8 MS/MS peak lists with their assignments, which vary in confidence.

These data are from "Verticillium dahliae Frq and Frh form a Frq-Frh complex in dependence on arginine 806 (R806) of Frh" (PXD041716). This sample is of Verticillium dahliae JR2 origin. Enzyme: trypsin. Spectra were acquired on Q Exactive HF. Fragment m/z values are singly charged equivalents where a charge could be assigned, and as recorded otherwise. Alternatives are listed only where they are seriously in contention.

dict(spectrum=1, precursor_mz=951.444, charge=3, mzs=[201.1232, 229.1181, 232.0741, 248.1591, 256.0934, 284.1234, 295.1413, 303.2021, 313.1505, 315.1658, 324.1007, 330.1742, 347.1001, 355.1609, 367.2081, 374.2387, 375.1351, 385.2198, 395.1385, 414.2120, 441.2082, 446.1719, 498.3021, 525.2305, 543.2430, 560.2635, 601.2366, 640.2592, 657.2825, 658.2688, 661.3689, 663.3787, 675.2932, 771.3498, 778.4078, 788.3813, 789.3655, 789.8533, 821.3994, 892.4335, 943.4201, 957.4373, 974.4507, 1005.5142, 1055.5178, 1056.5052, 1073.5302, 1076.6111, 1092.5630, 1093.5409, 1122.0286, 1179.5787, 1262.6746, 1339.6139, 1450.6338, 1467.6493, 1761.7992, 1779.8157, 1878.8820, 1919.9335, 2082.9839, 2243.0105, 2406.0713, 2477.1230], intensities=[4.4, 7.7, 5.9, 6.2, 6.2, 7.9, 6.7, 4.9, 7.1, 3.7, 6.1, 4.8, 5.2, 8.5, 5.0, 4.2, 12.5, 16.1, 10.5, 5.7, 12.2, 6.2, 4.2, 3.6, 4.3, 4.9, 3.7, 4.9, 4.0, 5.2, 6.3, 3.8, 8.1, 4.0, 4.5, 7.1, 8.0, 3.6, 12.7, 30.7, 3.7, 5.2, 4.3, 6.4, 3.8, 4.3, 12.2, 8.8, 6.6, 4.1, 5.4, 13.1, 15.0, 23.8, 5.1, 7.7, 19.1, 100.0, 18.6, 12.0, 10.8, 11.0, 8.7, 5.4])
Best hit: LDTGSSNLWVPSQQC[Carbamidomethyl]SSIAC[Carbamidomethyl]YLHTK (90%)
Calculated monoisotopic mass: 2851.3269 Da; Intensity explained: 72%; Cleavages seen: 16 of 24; Neutral mass: 2851.310 Da; Termini: one end was not made by the enzyme; Order taken from the database: L1-D2, T3-N7, P11-Q13, T24-K25
Labelled peaks: 1779.8157 [y15], 892.4335 [y7], 1339.6139 [y11], 1761.7992 [y15-H2O], 1878.8820 [y16], 385.2198 [y3], 1179.5787 [y10], 821.3994 [y6], 441.2082 [internal PSQQ], 1073.5302 [b10], 395.1385 [internal AC[Carbamidomethyl]Y], 675.2932 [b7], 789.3655 [y13-H2O++], 1467.6493 [y12], 229.1181 [b2], 313.1505 [internal PSQ], 788.3813 [b8], 295.1413 [internal PSQ-H2O], 1092.5630 [y9], 1005.5142 [y8], 661.3689 [y5], 248.1591 [y2], 324.1007 [internal C[Carbamidomethyl]Y], 232.0741 [internal AC[Carbamidomethyl]], 414.2120 [internal NLW], 957.4373 [b9-NH3], 658.2688 [b7-NH3], 1450.6338 [y12-NH3], 367.2081 [y3-H2O], 201.1232 [a2], 543.2430 [b6-H2O], 974.4507 [b9], 1056.5052 [b10-NH3], 498.3021 [y4], 657.2825 [b7-H2O], 771.3498 [b8-NH3], 1055.5178 [b10-H2O], 315.1658 [internal SNL], 601.2366 [internal PSQQC[Carbamidomethyl]], 789.8533 [y13-NH3++]

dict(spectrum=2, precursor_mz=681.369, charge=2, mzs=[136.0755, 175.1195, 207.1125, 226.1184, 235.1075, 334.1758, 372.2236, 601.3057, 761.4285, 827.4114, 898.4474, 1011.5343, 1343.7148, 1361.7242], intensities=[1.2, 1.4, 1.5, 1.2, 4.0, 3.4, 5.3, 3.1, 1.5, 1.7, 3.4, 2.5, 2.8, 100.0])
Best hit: YAVIASRPGQSGR (90%)
Calculated monoisotopic mass: 1360.7211 Da; Intensity explained: 93%; Cleavages seen: 4 of 12; Neutral mass: 1360.723 Da; Termini: one end was not made by the enzyme; Order taken from the database: Y1-A2, I4-R7, P8-G12
Labelled peaks: 1361.7242 [precursor], 235.1075 [b2], 898.4474 [y9-NH3], 334.1758 [b3], 601.3057 [y6], 1011.5343 [y10-NH3], 827.4114 [y8-NH3], 207.1125 [a2], 761.4285 [b7], 175.1195 [y1], 136.0755 [imm Y]

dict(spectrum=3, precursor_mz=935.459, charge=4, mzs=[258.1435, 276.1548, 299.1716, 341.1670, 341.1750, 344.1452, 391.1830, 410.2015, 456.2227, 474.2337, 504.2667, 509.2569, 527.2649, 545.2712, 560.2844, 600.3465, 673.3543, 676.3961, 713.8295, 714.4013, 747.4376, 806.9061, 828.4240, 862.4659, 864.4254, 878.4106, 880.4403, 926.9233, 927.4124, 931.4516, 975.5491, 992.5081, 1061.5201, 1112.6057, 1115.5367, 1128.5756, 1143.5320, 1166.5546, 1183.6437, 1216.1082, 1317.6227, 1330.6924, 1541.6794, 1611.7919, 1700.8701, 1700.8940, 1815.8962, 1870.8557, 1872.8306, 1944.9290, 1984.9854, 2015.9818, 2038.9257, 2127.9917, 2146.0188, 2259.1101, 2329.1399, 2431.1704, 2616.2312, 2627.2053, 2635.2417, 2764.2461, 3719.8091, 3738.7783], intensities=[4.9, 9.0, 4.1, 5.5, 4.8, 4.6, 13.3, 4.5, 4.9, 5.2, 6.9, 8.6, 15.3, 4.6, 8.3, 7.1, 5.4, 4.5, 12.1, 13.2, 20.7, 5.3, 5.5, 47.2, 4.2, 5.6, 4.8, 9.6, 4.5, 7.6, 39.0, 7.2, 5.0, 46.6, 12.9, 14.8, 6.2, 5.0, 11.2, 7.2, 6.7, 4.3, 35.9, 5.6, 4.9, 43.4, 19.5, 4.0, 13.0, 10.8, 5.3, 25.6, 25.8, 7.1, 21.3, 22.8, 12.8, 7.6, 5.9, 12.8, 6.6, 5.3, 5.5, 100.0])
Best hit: GSITSVQAVYVPADDLTDPAPATTFAHLDATTVLSR with a calcium ion in place of two protons (+37.947 Da); the site is not settled (40%); else something else (60%)
Neutral mass: 3737.807 Da
Labelled peaks: 862.4659 [y8], 1112.6057 [y10], 1700.8940 [y16], 975.5491 [y9], 1541.6794 [b15], 2038.9257 [b20], 747.4376 [y7], 2627.2053 [b26], 1183.6437 [y11], 992.5081 [y19++], 1317.6227 [y25++], 2616.2312 [y25-H2O], 673.3543 [b7], 2764.2461 [b27], 258.1435 [b3], 676.3961 [y6], 1330.6924 [y12], 299.1716 [internal VQA], 1870.8557 [b18]

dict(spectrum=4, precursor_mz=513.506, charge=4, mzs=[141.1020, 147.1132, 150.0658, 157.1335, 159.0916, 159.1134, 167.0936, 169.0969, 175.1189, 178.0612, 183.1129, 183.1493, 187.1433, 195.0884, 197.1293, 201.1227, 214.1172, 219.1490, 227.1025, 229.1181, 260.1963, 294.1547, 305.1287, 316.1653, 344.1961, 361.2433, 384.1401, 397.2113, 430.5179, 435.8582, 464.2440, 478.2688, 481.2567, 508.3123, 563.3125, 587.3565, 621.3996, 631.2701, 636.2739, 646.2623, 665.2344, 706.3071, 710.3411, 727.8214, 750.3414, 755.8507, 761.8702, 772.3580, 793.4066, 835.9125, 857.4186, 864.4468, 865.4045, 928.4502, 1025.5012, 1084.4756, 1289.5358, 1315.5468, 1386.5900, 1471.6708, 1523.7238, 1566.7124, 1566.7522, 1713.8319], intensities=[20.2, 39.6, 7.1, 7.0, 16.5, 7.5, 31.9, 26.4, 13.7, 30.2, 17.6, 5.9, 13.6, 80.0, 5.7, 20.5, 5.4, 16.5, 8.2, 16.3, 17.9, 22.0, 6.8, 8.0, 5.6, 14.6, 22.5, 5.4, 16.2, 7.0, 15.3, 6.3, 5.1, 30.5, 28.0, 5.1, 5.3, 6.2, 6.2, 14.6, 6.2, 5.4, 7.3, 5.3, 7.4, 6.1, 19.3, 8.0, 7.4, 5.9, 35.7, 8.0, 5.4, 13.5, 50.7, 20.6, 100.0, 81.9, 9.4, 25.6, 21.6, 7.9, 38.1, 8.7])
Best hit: GHVFGEEQRPGTPLFTIK plus a calcium ion in place of two protons (+37.947 Da), site not determined (40%); else something else (60%)
Neutral mass: 2049.995 Da
Labelled peaks: 1315.5468 [b12-H2O], 195.0884 [b2], 147.1132 [y1], 167.0936 [a2], 508.3123 [y4], 294.1547 [b3], 260.1963 [y2], 361.2433 [y3], 772.3580 [b14++], 665.2344 [b6], 621.3996 [y5]

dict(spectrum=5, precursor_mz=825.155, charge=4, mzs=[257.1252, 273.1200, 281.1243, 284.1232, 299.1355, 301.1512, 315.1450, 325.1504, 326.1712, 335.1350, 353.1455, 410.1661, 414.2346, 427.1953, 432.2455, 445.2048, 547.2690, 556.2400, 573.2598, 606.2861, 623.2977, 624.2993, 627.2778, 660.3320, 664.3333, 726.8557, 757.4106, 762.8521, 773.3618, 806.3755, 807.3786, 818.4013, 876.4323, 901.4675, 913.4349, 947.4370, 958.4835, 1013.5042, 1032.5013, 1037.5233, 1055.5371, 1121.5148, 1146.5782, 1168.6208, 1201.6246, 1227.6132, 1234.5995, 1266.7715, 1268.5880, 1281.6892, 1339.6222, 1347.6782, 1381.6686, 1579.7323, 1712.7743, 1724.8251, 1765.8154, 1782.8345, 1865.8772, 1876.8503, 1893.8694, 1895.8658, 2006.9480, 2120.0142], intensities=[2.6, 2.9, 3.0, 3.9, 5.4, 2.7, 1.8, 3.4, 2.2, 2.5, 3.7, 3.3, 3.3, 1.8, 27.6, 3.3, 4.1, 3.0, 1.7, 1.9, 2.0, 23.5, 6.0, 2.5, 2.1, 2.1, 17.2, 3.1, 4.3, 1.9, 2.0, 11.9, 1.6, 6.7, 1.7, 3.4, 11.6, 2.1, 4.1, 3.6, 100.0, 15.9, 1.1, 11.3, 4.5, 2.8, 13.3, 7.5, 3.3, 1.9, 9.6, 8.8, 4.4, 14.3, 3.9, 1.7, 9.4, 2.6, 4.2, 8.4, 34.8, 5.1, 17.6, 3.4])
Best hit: no confident match
Neutral mass: 3296.591 Da

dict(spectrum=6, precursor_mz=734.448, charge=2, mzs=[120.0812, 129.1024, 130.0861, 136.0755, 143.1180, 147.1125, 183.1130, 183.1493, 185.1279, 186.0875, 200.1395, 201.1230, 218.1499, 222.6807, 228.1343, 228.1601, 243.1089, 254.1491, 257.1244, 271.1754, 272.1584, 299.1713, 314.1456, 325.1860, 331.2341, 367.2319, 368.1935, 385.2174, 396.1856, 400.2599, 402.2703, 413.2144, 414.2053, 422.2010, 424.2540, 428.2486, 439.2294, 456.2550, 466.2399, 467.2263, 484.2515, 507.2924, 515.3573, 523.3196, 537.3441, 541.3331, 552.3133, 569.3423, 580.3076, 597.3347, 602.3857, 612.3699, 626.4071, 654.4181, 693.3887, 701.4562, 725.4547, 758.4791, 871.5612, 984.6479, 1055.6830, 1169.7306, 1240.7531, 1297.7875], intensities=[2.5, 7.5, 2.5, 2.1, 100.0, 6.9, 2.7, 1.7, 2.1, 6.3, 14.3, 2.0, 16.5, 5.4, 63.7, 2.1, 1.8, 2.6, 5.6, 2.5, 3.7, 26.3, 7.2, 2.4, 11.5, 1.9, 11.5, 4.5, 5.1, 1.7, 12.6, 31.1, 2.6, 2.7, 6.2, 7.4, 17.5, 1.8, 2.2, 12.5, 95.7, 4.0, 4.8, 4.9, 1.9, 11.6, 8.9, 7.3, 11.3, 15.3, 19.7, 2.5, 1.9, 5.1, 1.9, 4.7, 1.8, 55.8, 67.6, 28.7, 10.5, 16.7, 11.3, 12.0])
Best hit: [Carbamidomethyl]-LGANAILGVSLAIAK (70%); else something else (30%)
Neutral mass: 1466.881 Da
Labelled peaks: 143.1180 [a1], 484.2515 [b5], 871.5612 [y9], 228.1343 [b2], 758.4791 [y8], 413.2144 [b4], 984.6479 [y10], 299.1713 [b3], 602.3857 [y6], 1169.7306 [y12], 218.1499 [y2], 597.3347 [b6], 200.1395 [a2], 402.2703 [y4], 467.2263 [b5-NH3], 1297.7875 [y14], 331.2341 [y3], 1240.7531 [y13], 580.3076 [b6-NH3], 1055.6830 [y11], 129.1024 [y1-H2O], 569.3423 [a6], 314.1456 [internal GANA], 147.1125 [y1], 186.0875 [internal AN], 257.1244 [internal ANA], 396.1856 [b4-NH3], 515.3573 [y5], 701.4562 [y7], 385.2174 [a4], 272.1584 [internal SLA], 254.1491 [internal SLA-H2O], 271.1754 [a3], 130.0861 [y1-NH3], 612.3699 [y13-NH3++], 466.2399 [b5-H2O], 185.1279 [internal AI], 201.1230 [y2-NH3], 693.3887 [b7-NH3], 456.2550 [a5], 243.1089 [internal GAN]

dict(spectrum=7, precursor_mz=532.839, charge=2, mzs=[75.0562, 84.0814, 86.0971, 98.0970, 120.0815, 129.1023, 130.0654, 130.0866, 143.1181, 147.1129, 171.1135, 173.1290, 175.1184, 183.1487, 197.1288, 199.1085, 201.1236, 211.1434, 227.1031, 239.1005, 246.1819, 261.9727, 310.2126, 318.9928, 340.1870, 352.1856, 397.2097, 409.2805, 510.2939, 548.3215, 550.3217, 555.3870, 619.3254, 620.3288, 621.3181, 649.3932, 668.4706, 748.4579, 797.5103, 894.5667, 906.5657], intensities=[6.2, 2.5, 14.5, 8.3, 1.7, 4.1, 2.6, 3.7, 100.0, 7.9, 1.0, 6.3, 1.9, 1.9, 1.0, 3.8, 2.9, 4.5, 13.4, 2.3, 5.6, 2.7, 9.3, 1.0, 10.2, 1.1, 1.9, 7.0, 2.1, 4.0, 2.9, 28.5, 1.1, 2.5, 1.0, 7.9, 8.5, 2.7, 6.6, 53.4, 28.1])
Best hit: [Carbamidomethyl]-IPEIPLVVK (90%)
Calculated monoisotopic mass: 1063.6641 Da; Intensity explained: 80%; Cleavages seen: 6 of 8; Neutral mass: 1063.663 Da; Order taken from the database: P5-V7
Labelled peaks: 143.1181 [a1], 894.5667 [y8], 555.3870 [y5], 86.0971 [imm L/I], 227.1031 [internal PE], 340.1870 [internal PEI], 310.2126 [internal PLV], 668.4706 [y6], 147.1129 [y1], 649.3932 [internal PEIPLV], 409.2805 [internal PLVV], 797.5103 [y7], 246.1819 [y2], 211.1434 [internal IP], 129.1023 [y1-H2O], 199.1085 [internal PE-CO], 130.0866 [y1-NH3], 550.3217 [internal PEIPL], 84.0814 [imm K-NH3], 510.2939 [b4], 183.1487 [internal IP-CO], 397.2097 [b3], 171.1135 [b1]

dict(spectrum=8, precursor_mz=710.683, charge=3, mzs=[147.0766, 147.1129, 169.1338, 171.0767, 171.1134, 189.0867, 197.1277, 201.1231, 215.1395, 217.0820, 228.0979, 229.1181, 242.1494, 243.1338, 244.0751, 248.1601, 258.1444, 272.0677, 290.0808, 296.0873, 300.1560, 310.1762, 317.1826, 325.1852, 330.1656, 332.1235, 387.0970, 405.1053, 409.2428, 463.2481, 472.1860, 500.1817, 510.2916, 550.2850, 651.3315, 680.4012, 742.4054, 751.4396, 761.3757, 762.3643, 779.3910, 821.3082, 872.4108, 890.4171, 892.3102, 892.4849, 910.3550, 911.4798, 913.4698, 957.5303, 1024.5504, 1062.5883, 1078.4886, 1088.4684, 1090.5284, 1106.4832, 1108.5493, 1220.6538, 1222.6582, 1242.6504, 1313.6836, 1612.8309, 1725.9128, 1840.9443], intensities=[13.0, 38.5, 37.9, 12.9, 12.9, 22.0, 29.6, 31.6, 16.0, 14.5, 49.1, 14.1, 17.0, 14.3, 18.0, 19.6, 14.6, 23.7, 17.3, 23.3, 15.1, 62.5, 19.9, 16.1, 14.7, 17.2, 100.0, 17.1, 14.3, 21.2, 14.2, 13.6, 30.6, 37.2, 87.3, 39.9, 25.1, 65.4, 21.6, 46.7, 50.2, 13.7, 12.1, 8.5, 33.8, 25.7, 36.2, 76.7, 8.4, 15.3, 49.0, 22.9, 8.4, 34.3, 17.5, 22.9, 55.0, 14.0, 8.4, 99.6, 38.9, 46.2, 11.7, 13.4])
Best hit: no reliable match
Neutral mass: 2129.027 Da